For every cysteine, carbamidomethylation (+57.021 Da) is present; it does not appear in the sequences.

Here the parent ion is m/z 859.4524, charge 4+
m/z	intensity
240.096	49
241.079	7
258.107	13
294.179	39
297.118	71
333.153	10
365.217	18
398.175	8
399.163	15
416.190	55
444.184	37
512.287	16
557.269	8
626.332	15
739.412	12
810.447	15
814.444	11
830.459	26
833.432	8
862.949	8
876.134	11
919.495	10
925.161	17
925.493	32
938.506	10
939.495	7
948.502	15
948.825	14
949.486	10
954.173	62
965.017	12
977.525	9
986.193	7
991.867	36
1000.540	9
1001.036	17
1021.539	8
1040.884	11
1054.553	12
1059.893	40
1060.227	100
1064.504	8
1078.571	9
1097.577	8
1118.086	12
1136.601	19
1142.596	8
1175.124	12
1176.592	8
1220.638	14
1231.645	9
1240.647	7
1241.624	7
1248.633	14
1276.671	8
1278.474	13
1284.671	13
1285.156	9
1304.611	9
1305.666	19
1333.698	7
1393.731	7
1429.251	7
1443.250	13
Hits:
1. EQGFLSFWRGNLANVIRYFPTQALNFAFK | 99%
Modified residues: none
Molecular formula: C164H236N42O40
Calculated mass: 3433.7724 Da
Mass error: +2.4 ppm
Taxon: Mus musculus
Observed mass: 3433.780 Da
Explained peaks:
| m/z | ion |
|---|---|
| 294.18 | y(2) |
| 365.22 | y(3) |
| 512.29 | y(4) |
| 626.33 | y(5) |
| 739.41 | y(6) |
| 810.45 | y(7) |
| 938.51 | y(8) |
| 1136.60 | y(10) |
| 965.02 | y(16)++ |
| 1000.54 | y(17)++ |
| 1142.60 | y(20)++ |
| 876.13 | y(22)+++ |
| 925.16 | y(23)+++ |
| 954.17 | y(24)+++ |
| 991.87 | y(25)+++ |
| 1040.88 | y(26)+++ |
| 1059.89 | y(27)+++ |
| 258.11 | b(2) |
| 1021.54 | y(9)-H2O |
| 240.10 | b(2)-H2O |
| 241.08 | b(2)-NH3 |
| 297.12 | b(3)-H2O |
| 444.18 | b(4)-H2O |
| 557.27 | b(5)-H2O |
| 1304.61 | b(11)-H2O |
| 333.15 | internal-QGF |
| 925.49 | y(23)+++ isotope |
| 1001.04 | y(17)++ isotope |
| 1060.23 | y(27)+++ isotope |

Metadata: The sample comes from Mus musculus. Conditions of this sample: genotype: wild type. Proteolytic enzyme: trypsin. Which instrument and fragmentation? Q Exactive Plus and HCD.